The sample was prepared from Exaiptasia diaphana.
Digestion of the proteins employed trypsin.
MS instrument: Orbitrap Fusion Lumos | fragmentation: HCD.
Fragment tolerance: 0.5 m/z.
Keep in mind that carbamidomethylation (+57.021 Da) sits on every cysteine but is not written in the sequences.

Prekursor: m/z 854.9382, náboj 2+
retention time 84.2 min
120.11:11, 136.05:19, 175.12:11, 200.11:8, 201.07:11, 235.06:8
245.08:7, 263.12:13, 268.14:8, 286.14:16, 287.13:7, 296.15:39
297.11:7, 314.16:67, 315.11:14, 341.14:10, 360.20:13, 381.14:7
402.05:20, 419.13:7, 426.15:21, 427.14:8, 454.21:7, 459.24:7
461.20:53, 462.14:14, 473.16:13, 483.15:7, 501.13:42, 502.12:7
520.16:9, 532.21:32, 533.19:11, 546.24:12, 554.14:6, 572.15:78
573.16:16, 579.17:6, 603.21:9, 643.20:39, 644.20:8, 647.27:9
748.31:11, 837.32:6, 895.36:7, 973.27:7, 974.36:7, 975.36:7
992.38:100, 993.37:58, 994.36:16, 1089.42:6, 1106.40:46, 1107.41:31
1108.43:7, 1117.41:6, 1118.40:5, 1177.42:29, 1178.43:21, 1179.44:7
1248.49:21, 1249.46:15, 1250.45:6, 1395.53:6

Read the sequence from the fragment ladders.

Neutral precursor mass: 1707.862 Da, from m/z 854.9382 at charge 2+.

Starting from water plus a proton (19.018), the y series reads from the C-terminus:
y1 175.12: +156.10 = R
y3 360.20: +185.08 = a gap that fits A + N, or G + K/Q (order open)
y4 459.24: +99.04 = V
y5 546.24: +87.00 = S
y6 647.27: +101.03 = T
y7 748.31: +101.04 = T
y8 895.36: +147.05 = F
y9 992.38: +97.02 = P
y10 1106.40: +114.02 = N
y11 1177.42: +71.02 = A
y12 1248.49: +71.07 = A
y13 1395.53: +147.04 = F
Spacing between the final y ion and MH+: 313.34 = an open gap

b series, N-terminal residue first, counted from a proton (1.007):
b2 201.07: +200.06 = a gap that fits A + E, or L/I + S, or T + V (order open)
b3 314.16: +113.09 = L/I
b4 461.20: +147.04 = F
b5 532.21: +71.01 = A
b6 603.21: +71.00 = A

These steps get as far as {200.06}LFAANPFTTSV{185.08}R, leaving the gaps open. Leu and Ile weigh the same, so both are written L.

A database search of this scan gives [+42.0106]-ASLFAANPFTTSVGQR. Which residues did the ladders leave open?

200.06: [+42.0106]-AS, 200.080 by calculation
185.08: GQ, 185.080 by calculation
Peptide mass: 1707.858 Da (calculated).

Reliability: 0.99
Assigned peaks:
mz,ion
120.11,imm(F)
175.12,y1
201.07,b2
286.14,a3
296.15,b3-H2O
314.16,b3
360.20,y3
459.24,y4
461.20,b4
462.14,b4 isotope
532.21,b5
533.19,b5 isotope
546.24,y5
603.21,b6
647.27,y6
748.31,y7
895.36,y8
974.36,y9-H2O
992.38,y9
993.37,y9 isotope
1089.42,y10-NH3
1106.40,y10
1107.41,y10 isotope
1177.42,y11
1178.43,y11 isotope
1248.49,y12
1249.46,y12 isotope
1395.53,y13